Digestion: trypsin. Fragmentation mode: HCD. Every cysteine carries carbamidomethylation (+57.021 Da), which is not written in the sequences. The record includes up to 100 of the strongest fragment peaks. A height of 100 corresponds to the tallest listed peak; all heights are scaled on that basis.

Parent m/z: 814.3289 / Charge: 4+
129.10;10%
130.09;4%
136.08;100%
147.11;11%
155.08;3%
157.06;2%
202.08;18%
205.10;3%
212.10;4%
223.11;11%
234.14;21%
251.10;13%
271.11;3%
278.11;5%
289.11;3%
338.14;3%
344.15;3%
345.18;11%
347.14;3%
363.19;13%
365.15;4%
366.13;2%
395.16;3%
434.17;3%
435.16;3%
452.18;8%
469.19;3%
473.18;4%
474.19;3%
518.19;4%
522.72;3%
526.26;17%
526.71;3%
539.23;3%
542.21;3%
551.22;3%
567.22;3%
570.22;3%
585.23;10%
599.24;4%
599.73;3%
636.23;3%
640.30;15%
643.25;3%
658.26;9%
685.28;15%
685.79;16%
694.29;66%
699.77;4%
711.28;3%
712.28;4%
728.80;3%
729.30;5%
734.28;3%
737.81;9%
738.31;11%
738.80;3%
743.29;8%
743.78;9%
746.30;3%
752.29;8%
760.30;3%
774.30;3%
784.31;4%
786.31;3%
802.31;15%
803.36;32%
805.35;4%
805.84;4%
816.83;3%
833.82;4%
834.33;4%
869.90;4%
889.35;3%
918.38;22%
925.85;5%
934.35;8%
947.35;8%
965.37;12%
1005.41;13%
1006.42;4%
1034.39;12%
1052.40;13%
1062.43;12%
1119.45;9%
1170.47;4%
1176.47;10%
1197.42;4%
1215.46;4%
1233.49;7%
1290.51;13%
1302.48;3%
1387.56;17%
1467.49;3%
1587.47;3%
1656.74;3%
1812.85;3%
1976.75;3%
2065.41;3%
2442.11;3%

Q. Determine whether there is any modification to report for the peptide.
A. Yes. The peptide carries the following: deamidation on N3.

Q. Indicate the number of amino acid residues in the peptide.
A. Its length is 31 residues.

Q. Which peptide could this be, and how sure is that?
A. GYN[+0.9840]HGQGSYSYSNSYNSPGGGGGSDYNYESK (0.95)

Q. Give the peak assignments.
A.
m/z 147.11: y1
m/z 234.14: y2
m/z 363.19: y3
m/z 526.26: y4
m/z 640.30: y5
m/z 803.36: y6
m/z 918.38: y7
m/z 1005.41: y8
m/z 1062.43: y9
m/z 1119.45: y10
m/z 1176.47: y11
m/z 1233.49: y12
m/z 1290.51: y13
m/z 1387.56: y14
m/z 694.29: y14 2+
m/z 737.81: y15 2+
m/z 473.18: b4
m/z 658.26: b6
m/z 802.31: b8
m/z 965.37: b9
m/z 1052.40: b10
m/z 526.71: b10 2+
m/z 1215.46: b11
m/z 1302.48: b12
m/z 752.29: b14 2+
m/z 833.82: b15 2+
m/z 934.35: b17 2+
m/z 129.10: y1-H2O
m/z 130.09: y1-NH3
m/z 345.18: y3-H2O
m/z 522.72: y9-H2O 2+
m/z 551.22: y10-H2O 2+
m/z 685.28: y14-H2O 2+
m/z 685.79: y14-NH3 2+
m/z 728.80: y15-H2O 2+
m/z 729.30: y15-NH3 2+
m/z 786.31: y16-NH3 2+
m/z 784.31: b8-H2O
m/z 947.35: b9-H2O
m/z 474.19: b9-H2O 2+
m/z 1034.39: b10-H2O
m/z 518.19: b10-NH3 2+
m/z 599.24: b11-H2O 2+
m/z 599.73: b11-NH3 2+
m/z 643.25: b12-NH3 2+
m/z 699.77: b13-H2O 2+
m/z 743.29: b14-H2O 2+
m/z 743.78: b14-NH3 2+
m/z 925.85: b17-NH3 2+
m/z 155.08: int PG
m/z 202.08: int SN
m/z 212.10: int PGG
m/z 223.11: int SY-CO
m/z 251.10: int SY
m/z 278.11: int YN
m/z 289.11: int SNS
m/z 347.14: int YSN-H2O
m/z 365.15: int YSN
m/z 366.13: int SDY
m/z 136.08: Y immonium
m/z 738.31: y15 2+ isotope
m/z 834.33: b15 2+ isotope

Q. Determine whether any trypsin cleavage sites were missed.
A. Zero.

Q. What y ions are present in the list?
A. y1, y2, y3, y4, y5, y6, y7, y8, y9, y10, y11, y12, y13, y14 and y15.